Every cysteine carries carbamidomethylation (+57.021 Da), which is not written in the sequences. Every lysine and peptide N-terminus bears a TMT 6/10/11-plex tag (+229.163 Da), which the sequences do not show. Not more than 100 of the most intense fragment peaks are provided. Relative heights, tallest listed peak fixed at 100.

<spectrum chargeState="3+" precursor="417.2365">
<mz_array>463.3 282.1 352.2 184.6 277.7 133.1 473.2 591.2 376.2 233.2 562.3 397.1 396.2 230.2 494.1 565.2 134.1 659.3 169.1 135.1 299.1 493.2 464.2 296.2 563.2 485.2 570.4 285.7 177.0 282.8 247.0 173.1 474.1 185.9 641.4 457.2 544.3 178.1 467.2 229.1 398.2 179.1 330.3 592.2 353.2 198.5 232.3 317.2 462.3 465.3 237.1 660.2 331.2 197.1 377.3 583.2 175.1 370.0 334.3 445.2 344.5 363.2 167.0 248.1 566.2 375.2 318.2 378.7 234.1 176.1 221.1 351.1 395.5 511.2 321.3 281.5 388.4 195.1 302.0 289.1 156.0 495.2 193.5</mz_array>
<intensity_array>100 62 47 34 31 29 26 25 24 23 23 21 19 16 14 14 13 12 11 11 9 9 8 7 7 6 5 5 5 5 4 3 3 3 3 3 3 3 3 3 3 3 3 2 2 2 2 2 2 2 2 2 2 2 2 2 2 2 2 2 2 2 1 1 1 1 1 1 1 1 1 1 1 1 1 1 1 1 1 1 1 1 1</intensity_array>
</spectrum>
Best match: S[Phospho]PPPVSK - 0.99
Modified residues: phosphorylation on S1
Monoisotopic mass: 1248.6885 Da
Error: -0.7 ppm
Backbone bonds with an ion: 6 of 6
Precursor neutral mass: 1248.688 Da
Stretches of unproven order: none
Explained peaks: 376.2 y1 +K; 463.3 y2 +S; 562.3 y3 +V; 282.1 y3(2+); 659.3 y4 +P; 330.3 y4(2+); 397.1 b1 +S[Phospho]; 494.1 b2 +P; 591.2 b3 +P; 544.3 y3-H2O; 641.4 y4-H2O; 396.2 b2-H3PO4; 493.2 b3-H3PO4; 377.3 y1 iso1; 398.2 b1 iso1; 464.2 y2 iso1; 495.2 b2 iso1; 592.2 b3 iso1; 660.2 y4 iso1

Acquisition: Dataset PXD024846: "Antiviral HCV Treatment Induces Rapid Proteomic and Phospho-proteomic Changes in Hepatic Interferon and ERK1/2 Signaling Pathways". Species: Homo sapiens. The sample: material: liver biopsy; clinical group: chronic hepatitis C virus infection; treatment: before and after direct-acting antiviral therapy mixed in TMT plex. The instrument used was Orbitrap Fusion. Fragment tolerance: 0.5 m/z.